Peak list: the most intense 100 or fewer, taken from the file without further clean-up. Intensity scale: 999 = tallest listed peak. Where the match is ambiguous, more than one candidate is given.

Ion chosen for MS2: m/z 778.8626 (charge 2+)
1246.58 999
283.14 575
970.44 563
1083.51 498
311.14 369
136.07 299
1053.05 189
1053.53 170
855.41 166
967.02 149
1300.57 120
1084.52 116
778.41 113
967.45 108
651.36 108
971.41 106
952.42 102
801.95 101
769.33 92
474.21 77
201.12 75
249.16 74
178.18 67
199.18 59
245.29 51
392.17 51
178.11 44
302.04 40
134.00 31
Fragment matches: 855.41 (y7); 970.44 (y8); 1083.51 (y9); 1246.58 (y10); 311.14 (b2); 474.21 (b3); 952.42 (y8-H2O); 283.14 (a2); 136.07 (Y immonium); 1084.52 (y9+i)
Putative IDs:
* FYYIDTTDYEVK (confidence 0.90)
Modifications: none | Molecular formula: C74H101N13O24 | Mass error: +1.5 ppm | Share of listed intensity explained: 68% | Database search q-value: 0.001 | Precursor neutral mass: 1555.711 Da | Order taken from the database: F1-Y2, T6-K12

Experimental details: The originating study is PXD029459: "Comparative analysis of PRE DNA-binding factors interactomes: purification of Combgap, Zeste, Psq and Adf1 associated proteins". The material is from Drosophila melanogaster. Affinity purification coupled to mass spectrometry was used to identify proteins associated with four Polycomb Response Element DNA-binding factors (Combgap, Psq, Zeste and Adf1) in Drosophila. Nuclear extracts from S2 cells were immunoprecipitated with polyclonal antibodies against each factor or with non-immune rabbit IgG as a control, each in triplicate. Conditions of this sample: strain: S2 cells; material: nuclear extract; extract: immunoprecipitation eluate. The sample was digested using trypsin. Spectra were acquired on Orbitrap Fusion Lumos.